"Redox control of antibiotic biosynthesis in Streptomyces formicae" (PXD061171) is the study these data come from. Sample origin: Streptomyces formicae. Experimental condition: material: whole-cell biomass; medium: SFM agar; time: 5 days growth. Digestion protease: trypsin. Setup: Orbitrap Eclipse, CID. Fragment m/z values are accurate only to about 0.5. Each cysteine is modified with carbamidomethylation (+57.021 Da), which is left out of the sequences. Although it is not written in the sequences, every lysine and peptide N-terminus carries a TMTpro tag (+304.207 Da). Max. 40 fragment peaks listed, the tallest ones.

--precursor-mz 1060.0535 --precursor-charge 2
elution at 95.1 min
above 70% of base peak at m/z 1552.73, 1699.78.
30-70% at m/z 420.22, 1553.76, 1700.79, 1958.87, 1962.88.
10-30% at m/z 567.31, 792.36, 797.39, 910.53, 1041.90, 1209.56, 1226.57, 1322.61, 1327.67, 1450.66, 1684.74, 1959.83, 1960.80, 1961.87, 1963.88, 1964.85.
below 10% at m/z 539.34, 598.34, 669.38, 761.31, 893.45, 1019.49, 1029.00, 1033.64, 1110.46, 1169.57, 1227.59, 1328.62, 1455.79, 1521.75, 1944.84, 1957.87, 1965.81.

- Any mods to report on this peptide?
  No, nothing to report.

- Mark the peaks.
  - 598.34: y4
- 669.38: y5
- 797.39: y6
- 910.53: y7
- 1169.57: y9
- 1226.57: y10
- 1327.67: y11
- 1455.79: y12
- 1552.73: y13
- 1699.78: y14
- 420.22: b1
- 567.31: b2
- 792.36: b4
- 1110.46: b7
- 1209.56: b8
- 1322.61: b9
- 1450.66: b10
- 1521.75: b11
- 1684.74: b12
- 1944.84: b14
- 539.34: a2
- 1227.59: y10 13C
- 1328.62: y11 13C
- 1553.76: y13 13C
- 1700.79: y14 13C

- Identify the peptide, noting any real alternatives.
  DFPQTGCVIQAYLFR
Certainty: firm
Not ruled out: -

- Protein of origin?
  proline dehydrogenase (J4032_07895, A0ABY3WNS1), residues 154 to 168 (other genes whose proteins hold it: 1).

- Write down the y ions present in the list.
  y4, y5, y6, y7, y9, y10, y11, y12, y13 and y14.

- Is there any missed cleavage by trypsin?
  Zero.